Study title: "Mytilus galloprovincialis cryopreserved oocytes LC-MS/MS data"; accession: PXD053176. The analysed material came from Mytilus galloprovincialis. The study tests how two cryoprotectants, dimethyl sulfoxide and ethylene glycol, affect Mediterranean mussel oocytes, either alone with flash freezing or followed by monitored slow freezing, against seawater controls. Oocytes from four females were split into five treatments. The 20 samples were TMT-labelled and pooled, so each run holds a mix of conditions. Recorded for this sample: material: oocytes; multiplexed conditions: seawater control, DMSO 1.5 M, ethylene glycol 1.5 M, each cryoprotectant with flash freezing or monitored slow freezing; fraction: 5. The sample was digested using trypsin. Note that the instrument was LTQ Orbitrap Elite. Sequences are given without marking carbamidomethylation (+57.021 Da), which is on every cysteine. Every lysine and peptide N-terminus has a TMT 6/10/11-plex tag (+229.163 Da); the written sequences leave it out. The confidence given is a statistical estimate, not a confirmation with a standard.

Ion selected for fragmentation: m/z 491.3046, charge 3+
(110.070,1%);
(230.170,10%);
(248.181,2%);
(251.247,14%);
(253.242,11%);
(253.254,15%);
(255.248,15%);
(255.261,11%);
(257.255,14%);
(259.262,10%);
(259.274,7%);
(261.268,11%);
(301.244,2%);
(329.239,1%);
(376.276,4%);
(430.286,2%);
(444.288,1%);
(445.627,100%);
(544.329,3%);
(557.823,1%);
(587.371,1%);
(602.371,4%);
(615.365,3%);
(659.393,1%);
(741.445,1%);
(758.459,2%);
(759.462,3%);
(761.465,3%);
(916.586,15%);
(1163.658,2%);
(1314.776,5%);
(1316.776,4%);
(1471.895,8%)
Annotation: y1 +K (376.276), y3 +PE (602.371), b1 +V (329.239), b2 +T (430.286), b3 +N (544.329), b4 +A (615.365), y4-NH3 (741.445), a1 (301.244), a4 (587.371), p (1471.895), cleaved tag (230.170)
Best candidate: VTNAVRPEK (confidence 90%)
PTMs: only the fixed ones; Chemical formula: C59[13C]8H116N16[15N]2O18; Precursor error: -0.3 ppm; Share of listed intensity explained: 14%; Bonds covered: 6 of 8; Taxon: Mytilus galloprovincialis; Observed mass: 1470.892 Da; Stretches of unproven order: V5-R6, P7-E8